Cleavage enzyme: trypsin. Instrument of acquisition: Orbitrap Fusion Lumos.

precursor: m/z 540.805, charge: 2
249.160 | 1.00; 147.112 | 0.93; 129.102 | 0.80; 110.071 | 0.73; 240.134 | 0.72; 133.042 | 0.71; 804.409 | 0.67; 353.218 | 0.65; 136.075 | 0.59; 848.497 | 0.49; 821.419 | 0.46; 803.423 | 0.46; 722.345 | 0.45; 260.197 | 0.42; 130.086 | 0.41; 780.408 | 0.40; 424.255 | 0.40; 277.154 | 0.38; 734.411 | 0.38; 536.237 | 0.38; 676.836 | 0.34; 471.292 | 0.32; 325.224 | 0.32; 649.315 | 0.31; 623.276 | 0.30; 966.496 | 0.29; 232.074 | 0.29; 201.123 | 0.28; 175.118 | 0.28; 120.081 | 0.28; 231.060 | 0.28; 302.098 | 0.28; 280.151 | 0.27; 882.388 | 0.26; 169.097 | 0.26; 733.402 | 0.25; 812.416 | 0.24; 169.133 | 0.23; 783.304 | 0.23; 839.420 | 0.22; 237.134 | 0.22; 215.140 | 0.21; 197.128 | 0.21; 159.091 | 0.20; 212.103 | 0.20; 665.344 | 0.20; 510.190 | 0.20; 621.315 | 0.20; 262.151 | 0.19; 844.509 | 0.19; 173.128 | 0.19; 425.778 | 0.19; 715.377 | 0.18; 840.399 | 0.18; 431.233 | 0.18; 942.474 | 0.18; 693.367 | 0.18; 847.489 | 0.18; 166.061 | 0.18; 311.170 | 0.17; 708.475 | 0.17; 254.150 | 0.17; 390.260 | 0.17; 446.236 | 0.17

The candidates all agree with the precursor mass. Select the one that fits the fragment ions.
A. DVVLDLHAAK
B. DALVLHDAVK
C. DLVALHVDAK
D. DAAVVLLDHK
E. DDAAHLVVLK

Option E, DDAAHLVVLK. The number of matched b and y ions is 1 for A, 1 for B, 1 for C, 1 for D and 11 for E.

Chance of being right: 0.99
Peak labels: 147.112 (y1+), 260.197 (y2+), 708.475 (y6+), 390.260 (y7++), 425.778 (y8++), 231.060 (b2+), 302.098 (b3+), 510.190 (b5+), 623.276 (b6+), 722.345 (b7+), 821.419 (b8+), 129.102 (y1-H2O+), 130.086 (y1-NH3+), 110.071 (Imm-H)